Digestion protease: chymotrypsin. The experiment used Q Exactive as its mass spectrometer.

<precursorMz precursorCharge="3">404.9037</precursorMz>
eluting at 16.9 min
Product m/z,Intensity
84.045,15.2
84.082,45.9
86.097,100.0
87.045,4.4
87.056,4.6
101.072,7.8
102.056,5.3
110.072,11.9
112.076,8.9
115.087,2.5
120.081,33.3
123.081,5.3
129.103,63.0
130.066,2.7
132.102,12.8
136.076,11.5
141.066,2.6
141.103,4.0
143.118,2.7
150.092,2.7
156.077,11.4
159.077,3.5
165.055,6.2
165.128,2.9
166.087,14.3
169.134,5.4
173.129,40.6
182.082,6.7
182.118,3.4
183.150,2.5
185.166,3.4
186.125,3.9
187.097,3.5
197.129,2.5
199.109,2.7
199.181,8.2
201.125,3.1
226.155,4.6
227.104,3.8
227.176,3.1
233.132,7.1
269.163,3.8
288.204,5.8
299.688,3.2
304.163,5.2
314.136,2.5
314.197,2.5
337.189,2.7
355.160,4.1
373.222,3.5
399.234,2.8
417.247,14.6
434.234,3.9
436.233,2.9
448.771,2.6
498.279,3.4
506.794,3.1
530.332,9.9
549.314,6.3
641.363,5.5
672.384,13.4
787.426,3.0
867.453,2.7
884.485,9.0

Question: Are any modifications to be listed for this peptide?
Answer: No, there is none to report.

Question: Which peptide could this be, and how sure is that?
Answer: SLKPEQIERL (almost certain)

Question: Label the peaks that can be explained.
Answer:
m/z 84.045: Imm-E-H2O
m/z 84.082: Imm-K-NH3
m/z 86.097: Imm-L/I
m/z 101.072: Imm-Q
m/z 102.056: Imm-E
m/z 132.102: y1
m/z 173.129: a2
m/z 201.125: b2
m/z 288.204: y2
m/z 355.160: internal PEQ
m/z 399.234: y3-H2O
m/z 417.247: y3
m/z 434.234: y7-NH3++
m/z 498.279: y8-NH3++
m/z 506.794: y8++
m/z 530.332: y4
m/z 641.363: y5-NH3
m/z 787.426: y6
m/z 867.453: y7-NH3
m/z 884.485: y7

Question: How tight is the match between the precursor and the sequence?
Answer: Error in ppm: +1.6 (calculated m/z 404.9031).

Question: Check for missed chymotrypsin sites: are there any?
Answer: The peptide has 1, after L2.

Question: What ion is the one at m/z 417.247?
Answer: The ion observed at m/z 417.247 is y3. It represents the last 3 residues (ERL), charge 1+.